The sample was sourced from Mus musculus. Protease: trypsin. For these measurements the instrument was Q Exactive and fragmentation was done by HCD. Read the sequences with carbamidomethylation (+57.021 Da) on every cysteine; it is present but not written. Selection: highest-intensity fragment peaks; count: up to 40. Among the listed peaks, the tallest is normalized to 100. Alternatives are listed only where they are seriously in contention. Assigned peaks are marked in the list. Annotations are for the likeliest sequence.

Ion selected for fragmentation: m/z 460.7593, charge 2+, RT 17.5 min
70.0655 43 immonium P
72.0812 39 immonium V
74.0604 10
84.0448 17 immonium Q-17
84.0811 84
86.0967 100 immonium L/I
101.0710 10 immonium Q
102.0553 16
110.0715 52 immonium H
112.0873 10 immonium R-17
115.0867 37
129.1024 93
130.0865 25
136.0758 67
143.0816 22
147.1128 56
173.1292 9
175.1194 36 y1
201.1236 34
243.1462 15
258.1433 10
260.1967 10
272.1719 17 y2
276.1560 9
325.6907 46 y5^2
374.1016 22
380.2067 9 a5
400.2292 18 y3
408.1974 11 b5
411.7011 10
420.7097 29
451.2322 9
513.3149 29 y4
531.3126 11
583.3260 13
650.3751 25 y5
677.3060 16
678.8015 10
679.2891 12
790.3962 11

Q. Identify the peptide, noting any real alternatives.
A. GGGVHIQPR
Conf.: secure, 99%

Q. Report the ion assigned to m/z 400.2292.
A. The peak at m/z 400.2292 is y3: the last 3 residues (QPR), charge 1+.